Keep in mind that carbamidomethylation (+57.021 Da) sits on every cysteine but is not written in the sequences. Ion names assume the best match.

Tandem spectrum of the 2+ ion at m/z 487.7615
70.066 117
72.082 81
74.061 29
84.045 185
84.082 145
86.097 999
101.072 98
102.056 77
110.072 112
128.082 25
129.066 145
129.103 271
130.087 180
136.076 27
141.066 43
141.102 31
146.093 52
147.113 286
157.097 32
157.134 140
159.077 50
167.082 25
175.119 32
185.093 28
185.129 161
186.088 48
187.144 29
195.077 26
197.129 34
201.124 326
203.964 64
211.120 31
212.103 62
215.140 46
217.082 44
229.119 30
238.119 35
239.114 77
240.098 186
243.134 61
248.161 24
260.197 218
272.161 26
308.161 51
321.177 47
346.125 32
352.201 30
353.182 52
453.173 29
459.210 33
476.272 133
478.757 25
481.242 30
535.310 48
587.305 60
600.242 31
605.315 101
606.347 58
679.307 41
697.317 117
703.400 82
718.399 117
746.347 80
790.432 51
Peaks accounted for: 147.113: y1 +K | 260.197: y2 +I | 476.272: y4 +SE | 605.315: y5 +E | 718.399: y6 +L | 129.103: y1-H2O | 130.087: y1-NH3 | 587.305: y5-H2O | 239.114: b2-H2O | 240.098: b2-NH3 | 352.201: b3-H2O | 353.182: b3-NH3 | 481.242: b4-H2O | 697.317: b6-H2O | 101.072: a1 | 478.757: parent-H2O++ | 215.140: int(LE-CO) | 217.082: int(ES) | 243.134: int(LE) | 346.125: int(ESE) | 459.210: int(LESE) | 84.045: E-H2O immonium | 84.082: K-NH3 immonium | 86.097: L/I immonium | 102.056: E immonium
Rank 1: QQLESEIK
Confidence in the match: high, 99%
Could also be: none in contention
Modified residues: none
Calculated mass: 973.5080 Da
Matched intensity: 60%
Bonds covered: 5 of 7
Observed mass: 973.508 Da
Cleavage: one end was not made by the enzyme
Order not shown by the fragments: S5-E6

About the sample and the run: The enzyme used for digestion was trypsin. The mass spectrometer used for acquisition was Q Exactive.